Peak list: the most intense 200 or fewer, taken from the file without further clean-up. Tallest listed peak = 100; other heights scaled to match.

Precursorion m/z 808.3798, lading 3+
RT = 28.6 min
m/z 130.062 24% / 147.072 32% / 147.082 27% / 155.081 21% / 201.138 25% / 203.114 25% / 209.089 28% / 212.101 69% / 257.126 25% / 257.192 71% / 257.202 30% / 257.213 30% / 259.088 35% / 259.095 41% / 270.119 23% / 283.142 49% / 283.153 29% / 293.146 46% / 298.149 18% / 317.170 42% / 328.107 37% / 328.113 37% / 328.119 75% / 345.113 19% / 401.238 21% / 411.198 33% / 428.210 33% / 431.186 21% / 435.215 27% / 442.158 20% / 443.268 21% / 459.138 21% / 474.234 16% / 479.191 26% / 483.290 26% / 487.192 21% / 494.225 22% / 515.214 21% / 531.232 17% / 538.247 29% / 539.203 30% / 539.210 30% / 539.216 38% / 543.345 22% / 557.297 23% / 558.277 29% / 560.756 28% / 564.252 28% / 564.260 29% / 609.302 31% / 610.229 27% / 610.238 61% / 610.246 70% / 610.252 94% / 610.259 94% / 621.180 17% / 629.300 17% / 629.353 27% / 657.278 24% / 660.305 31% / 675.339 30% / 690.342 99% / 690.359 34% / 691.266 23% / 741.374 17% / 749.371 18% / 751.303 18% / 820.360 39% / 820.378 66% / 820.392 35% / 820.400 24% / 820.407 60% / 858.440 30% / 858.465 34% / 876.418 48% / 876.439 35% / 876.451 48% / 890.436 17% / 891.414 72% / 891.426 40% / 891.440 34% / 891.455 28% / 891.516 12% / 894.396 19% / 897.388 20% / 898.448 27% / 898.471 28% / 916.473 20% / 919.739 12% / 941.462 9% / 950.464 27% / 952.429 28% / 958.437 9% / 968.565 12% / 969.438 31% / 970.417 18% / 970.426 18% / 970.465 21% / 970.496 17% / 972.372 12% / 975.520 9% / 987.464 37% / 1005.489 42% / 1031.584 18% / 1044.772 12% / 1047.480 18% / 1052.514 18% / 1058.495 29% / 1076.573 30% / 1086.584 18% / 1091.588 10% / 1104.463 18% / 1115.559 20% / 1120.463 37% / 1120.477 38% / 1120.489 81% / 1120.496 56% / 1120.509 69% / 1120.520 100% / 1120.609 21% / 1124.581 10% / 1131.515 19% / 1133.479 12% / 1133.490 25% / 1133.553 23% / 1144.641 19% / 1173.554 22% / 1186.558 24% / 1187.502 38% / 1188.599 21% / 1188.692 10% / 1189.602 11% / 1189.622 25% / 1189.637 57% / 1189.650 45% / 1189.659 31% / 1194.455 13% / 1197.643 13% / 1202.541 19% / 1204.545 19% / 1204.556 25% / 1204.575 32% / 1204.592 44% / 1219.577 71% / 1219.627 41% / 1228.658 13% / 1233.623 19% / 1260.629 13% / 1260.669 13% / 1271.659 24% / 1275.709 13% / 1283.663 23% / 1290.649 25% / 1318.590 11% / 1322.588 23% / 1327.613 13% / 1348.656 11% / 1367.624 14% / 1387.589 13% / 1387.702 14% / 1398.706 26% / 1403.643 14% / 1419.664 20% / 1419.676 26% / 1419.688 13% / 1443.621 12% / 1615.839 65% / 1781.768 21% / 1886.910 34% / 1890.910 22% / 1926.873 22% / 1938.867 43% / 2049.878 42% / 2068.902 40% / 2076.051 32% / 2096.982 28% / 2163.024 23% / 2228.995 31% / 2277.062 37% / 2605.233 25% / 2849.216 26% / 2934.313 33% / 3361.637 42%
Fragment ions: y1 +Q 147.072 | y6 690.342 | y7 +W 876.418 | y9 +EQ 1133.490 | y10 +A 1204.556 | b3 +APN 283.142 | b6 +PDD 610.246 | b8 +PL 820.378 | b9 +A 891.426 | b10 +N 1005.489 | b11 +D 1120.489 | b12 +V 1219.577 | b14 +AE 1419.676 | b21 2277.062 | y7-H2O 858.440 | y8-NH3 2+ 494.225 | y9-H2O 2+ 558.277 | y10-H2O 1186.558 | y10-NH3 1187.502 | y16-H2O 2+ 898.448 | b10-H2O 987.464 | b12-NH3 1202.541 | internal-PDD 328.113 | internal-VAEQ 428.210 | internal-NPDD 442.158 | internal-PDDPL 538.247 | internal-PNPDD 539.210
Sequence: APNPDDPLANDVAEQWKTNEAQ (98%)
Modifications: none | Intensity explained: 20% | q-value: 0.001 | Protein match: Ubiquitin-conjugating enzyme E2 N (UBE2N, P61088) | Protein's organism: Homo sapiens | Neutral mass: 2422.118 Da | Order not shown by the fragments: A1-N3, P4-D6, P7-L8, K17-A21

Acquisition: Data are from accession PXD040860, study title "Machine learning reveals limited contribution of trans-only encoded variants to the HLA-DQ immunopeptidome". The biological source of the sample is Homo sapiens. The sample: run type: fraction series; strain: IHW09100; material: HLA-homozygous B lymphoblastoid cells; medium: RPMI with 15% fetal bovine serum and sodium pyruvate; extract: HLA-DQ-bound peptides (SPVL3 antibody affinity eluate); fraction: RP-HPLC fraction 22. Prep note: protease digestion skipped. Acquisition instrument: TripleTOF 5600.